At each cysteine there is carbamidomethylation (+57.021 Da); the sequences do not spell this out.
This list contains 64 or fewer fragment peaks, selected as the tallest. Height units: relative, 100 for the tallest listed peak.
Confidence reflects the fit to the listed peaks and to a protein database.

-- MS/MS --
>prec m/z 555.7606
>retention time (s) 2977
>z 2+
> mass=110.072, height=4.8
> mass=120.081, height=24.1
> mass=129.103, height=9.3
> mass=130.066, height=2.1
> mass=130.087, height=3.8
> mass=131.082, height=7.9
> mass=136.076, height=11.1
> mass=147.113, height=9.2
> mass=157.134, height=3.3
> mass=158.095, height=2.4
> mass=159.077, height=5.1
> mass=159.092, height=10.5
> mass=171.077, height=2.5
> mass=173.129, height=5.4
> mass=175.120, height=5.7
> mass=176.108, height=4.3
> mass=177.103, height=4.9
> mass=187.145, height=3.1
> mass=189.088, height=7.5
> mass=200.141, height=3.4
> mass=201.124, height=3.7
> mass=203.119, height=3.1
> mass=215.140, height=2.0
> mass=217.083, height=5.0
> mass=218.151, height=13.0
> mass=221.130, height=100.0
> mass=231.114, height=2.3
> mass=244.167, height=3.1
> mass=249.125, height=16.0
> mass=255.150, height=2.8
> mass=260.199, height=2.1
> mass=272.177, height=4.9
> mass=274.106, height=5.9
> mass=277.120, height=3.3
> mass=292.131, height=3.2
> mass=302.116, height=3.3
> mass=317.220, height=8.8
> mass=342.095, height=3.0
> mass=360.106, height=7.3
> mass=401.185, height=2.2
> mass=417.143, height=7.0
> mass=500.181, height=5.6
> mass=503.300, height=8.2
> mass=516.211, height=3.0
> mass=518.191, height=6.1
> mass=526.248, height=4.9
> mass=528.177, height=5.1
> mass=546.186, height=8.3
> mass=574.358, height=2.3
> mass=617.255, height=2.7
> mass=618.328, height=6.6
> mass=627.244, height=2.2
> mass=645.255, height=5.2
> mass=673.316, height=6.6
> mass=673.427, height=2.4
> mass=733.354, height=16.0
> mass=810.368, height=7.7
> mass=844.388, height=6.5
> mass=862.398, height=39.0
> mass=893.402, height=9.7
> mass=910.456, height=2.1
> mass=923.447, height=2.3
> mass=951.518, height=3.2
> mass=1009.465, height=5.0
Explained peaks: y1 +K at 147.113; y2 +A at 218.151; y3 +V at 317.220; y4 +W at 503.300; y5 +D at 618.328; y6 +D at 733.354; y7 +E at 862.398; y8 +F at 1009.465; b2 +TF at 249.125; y1-H2O at 129.103; y1-NH3 at 130.087; y2-H2O at 200.141; y2-NH3 at 201.124; y7-H2O at 844.388; b2-H2O at 231.114; a2 at 221.130; int(FE) at 277.120; int(DW) at 302.116; int(EDD-H2O) at 342.095; int(EDD) at 360.106; int(DWV) at 401.185; int(DDW) at 417.143; int(DDWV) at 516.211; int(EDDW) at 546.186; imm(F) at 120.081; imm(W) at 159.092
Best hit: TFEDDWVAK
Estimated confidence: almost certain, 99%
Mods: none
Molecular formula: C51H71N11O17
Monoisotopic mass: 1109.5029 Da
Measured neutral mass: 1109.507 Da
Peptide ends: one end was not made by the enzyme
Order not shown by the fragments: none

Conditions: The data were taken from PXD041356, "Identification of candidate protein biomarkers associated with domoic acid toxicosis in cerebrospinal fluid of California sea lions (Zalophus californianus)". Sample species: Zalophus californianus. Recorded for this sample: material: cerebrospinal fluid; setting: stranded animals in rehabilitation, collected post-mortem. The sample was digested using trypsin. Analysis was carried out on Orbitrap Fusion Lumos.